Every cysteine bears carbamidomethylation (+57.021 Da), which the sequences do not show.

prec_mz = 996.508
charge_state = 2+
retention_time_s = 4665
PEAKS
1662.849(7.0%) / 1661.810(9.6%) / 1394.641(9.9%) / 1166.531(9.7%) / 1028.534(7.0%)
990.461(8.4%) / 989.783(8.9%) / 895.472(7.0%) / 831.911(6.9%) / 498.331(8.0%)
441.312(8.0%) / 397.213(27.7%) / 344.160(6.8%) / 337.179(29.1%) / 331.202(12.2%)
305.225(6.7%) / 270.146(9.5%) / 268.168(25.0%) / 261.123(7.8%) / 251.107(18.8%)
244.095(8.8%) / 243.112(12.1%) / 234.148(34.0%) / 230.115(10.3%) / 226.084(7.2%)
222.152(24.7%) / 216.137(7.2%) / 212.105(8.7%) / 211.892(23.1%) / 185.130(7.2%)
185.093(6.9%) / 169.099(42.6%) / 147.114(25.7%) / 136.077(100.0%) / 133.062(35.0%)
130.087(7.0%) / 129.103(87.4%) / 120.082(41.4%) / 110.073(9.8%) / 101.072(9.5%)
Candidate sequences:
#1 KTTPAVLDSDGSYFLYSK	90%
Intensity explained: 65%
Bonds covered: 7 of 17
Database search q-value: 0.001
From protein: Immunoglobulin heavy constant mu (IGHM, G1THZ6)
Residues: 282-299
Termini: one end was not made by the enzyme
Residues the ladder does not order: K1-T3, P4-V6, L7-D8, S9-D10, G11-L15
Fragment ions: 147.114 [y1]; 234.148 [y2]; 397.213 [y3]; 1166.531 [y10]; 1394.641 [y12]; 1661.810 [y15]; 331.202 [b3]; 1028.534 [b10]; 129.103 [y1-H2O]; 130.087 [y1-NH3]; 216.137 [y2-H2O]; 895.472 [b9-H2O]; 169.099 [internal PA]; 251.107 [internal SY]; 268.168 [internal PAV]; 270.146 [internal TPA]; 120.082 [Imm-F]; 136.077 [Imm-Y]

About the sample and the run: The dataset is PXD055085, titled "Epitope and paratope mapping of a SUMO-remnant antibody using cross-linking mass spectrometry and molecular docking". The sample was taken from Oryctolagus sp. 'Rabbit_OD'. Sample conditions: material: purified SUMO-remnant antibody; treatment: cross-linked with NQTGG peptide (DSS). The protein sample was treated with trypsin for digestion.